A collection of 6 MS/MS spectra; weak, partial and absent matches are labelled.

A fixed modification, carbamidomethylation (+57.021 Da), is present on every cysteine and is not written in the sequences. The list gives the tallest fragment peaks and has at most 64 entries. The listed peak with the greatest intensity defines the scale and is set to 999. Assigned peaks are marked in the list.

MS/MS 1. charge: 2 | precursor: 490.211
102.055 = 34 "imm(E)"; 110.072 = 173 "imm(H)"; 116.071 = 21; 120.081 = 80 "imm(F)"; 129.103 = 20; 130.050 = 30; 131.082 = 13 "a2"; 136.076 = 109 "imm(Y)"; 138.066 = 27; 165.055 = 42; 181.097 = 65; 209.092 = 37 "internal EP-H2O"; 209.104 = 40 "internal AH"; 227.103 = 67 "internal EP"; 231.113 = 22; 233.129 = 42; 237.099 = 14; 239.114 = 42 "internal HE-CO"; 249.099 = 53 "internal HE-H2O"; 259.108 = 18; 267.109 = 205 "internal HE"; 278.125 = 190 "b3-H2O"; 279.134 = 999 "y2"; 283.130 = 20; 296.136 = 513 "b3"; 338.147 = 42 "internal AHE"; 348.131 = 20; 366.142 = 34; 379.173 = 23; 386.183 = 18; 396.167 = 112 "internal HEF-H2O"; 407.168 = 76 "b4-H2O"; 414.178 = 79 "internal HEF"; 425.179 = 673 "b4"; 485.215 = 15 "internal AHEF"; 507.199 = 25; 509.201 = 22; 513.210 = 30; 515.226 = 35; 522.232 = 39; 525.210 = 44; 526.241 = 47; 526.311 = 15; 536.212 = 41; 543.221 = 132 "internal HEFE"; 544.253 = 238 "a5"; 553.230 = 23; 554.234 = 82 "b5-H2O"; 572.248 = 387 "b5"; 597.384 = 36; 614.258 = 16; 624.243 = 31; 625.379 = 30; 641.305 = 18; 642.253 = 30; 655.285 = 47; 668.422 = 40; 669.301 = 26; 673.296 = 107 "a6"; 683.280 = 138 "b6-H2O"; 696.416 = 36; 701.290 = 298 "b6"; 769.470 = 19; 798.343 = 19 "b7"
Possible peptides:
- SAHEFEPY | high, 99%
Measured neutral mass: 978.407 Da

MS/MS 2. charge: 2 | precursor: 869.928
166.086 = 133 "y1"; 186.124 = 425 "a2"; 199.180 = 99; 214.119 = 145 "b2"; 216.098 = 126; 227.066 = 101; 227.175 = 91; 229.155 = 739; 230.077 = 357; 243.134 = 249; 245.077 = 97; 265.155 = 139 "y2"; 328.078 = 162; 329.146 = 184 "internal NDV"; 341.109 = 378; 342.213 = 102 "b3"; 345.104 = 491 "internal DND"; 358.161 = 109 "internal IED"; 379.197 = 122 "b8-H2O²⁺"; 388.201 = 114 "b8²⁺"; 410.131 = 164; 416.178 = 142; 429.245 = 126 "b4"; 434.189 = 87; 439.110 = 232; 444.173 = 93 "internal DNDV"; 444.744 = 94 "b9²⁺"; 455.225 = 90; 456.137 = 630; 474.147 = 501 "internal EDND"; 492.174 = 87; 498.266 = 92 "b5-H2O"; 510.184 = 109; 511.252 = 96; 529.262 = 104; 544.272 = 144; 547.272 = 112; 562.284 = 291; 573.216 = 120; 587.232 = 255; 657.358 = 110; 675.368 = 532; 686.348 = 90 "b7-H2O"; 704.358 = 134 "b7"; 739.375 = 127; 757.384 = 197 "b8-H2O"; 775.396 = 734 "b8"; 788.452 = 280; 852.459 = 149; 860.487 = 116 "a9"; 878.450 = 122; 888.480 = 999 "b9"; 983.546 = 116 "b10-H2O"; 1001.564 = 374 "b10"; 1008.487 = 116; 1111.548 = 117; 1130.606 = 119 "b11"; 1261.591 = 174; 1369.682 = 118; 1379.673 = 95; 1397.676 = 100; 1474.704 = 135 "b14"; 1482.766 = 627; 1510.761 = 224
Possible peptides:
- NVKSSSTALIEDNDVF | high, 99%
Measured neutral mass: 1737.841 Da

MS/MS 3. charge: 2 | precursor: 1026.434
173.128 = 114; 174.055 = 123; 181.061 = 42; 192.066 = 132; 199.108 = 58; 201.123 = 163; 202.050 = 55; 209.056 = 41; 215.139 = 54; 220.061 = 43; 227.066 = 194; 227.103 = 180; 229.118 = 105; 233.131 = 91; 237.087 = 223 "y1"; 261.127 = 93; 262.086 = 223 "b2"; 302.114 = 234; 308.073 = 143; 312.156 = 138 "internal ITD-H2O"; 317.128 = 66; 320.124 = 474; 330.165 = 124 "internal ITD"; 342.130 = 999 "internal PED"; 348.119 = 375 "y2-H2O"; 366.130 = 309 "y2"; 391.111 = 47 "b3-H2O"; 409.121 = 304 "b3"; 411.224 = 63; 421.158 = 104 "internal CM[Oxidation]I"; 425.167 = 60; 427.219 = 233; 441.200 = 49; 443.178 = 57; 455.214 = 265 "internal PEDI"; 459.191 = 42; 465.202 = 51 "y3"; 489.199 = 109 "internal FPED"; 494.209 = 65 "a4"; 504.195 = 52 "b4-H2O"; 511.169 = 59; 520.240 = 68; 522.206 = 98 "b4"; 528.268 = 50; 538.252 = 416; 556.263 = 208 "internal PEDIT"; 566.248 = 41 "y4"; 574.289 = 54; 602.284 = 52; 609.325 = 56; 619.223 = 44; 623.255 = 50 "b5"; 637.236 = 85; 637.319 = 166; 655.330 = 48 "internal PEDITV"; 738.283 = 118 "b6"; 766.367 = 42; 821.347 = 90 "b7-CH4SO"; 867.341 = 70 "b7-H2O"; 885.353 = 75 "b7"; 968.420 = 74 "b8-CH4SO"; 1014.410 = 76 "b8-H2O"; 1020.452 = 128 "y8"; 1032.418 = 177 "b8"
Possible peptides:
- TCM[Oxidation]ITDFFPEDITVEW[Dioxidation] | fairly high, 90%
Measured neutral mass: 2050.853 Da

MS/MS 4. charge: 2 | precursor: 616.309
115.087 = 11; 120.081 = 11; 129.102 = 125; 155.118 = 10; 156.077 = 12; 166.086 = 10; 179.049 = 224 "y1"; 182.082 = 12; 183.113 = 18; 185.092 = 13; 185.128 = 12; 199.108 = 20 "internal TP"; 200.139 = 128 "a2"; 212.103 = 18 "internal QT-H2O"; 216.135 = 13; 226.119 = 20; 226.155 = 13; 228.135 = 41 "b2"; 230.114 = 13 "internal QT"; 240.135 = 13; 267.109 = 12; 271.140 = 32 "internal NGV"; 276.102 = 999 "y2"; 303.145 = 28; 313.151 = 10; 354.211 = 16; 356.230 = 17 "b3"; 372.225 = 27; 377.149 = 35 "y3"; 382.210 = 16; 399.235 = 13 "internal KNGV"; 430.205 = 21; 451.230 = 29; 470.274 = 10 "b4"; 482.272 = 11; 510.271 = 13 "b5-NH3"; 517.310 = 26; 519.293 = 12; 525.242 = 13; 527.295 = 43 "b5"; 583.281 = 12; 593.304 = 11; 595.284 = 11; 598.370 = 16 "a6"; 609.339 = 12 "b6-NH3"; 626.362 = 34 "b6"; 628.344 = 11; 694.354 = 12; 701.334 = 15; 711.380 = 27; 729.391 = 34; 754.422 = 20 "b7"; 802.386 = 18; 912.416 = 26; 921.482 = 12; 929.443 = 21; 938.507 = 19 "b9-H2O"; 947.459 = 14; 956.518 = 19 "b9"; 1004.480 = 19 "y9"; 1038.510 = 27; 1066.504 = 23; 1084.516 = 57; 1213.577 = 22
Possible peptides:
- NIKNGVQTTPC | high, 99%
Measured neutral mass: 1230.603 Da

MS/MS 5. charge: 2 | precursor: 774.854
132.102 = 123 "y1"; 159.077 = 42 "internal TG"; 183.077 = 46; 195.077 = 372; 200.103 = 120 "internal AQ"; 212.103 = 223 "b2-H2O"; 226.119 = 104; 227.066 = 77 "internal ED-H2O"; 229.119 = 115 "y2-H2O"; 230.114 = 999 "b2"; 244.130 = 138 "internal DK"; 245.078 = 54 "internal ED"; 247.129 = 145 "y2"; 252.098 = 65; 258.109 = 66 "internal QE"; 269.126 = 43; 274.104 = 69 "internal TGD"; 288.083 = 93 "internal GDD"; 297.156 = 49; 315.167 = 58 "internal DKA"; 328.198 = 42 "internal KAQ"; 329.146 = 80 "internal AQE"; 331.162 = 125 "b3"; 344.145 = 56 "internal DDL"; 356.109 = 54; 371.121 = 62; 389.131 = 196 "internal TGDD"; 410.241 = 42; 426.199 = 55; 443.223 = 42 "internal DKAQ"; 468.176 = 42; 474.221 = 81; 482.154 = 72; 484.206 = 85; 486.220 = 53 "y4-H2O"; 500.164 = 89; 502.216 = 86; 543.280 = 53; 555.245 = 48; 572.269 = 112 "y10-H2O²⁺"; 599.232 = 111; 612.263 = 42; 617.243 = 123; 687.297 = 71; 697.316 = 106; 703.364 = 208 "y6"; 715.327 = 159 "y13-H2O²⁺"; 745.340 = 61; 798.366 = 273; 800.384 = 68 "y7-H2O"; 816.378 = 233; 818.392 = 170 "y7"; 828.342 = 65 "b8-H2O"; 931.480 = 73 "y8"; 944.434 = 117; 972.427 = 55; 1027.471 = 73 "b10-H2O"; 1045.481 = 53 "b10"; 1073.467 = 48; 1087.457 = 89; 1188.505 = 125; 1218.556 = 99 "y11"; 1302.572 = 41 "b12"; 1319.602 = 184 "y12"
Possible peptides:
- TQTGDDLDKAQEDL | medium, 65%
- TGDDLDKAQEDLSAA | very low, 35%
Different peptides fit this precursor.
Measured neutral mass: 1547.693 Da

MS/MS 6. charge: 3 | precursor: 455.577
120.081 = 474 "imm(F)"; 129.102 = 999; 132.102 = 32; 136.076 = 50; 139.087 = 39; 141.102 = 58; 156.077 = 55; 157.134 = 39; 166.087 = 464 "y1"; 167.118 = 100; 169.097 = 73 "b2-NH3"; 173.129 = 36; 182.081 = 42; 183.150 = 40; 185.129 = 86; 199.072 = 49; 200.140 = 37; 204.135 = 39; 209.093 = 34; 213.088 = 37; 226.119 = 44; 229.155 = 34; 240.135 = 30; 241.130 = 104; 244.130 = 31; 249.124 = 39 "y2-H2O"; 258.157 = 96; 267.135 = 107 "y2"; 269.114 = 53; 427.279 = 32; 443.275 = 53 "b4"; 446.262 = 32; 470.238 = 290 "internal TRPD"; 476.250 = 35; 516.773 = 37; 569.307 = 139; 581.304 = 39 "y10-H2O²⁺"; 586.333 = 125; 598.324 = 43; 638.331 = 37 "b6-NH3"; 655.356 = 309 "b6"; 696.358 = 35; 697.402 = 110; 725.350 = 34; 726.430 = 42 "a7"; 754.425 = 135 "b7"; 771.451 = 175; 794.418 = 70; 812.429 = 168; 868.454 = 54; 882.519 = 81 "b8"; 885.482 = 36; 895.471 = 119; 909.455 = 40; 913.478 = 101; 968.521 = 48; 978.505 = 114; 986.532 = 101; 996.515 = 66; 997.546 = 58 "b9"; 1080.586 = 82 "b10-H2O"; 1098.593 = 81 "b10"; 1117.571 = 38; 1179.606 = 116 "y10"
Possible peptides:
- GKTRPDVKDTTF | high, 99%
Measured neutral mass: 1363.709 Da

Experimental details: The sample derives from Caenorhabditis elegans. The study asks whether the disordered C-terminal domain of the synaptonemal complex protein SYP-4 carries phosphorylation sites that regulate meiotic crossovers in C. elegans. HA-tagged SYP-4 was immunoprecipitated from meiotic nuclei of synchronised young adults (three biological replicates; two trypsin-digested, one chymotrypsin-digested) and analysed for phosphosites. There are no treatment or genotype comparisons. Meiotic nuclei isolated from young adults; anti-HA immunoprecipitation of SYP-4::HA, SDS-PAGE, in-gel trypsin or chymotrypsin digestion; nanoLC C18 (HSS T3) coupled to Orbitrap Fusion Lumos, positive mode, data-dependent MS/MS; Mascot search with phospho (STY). Cleaved with chymotrypsin.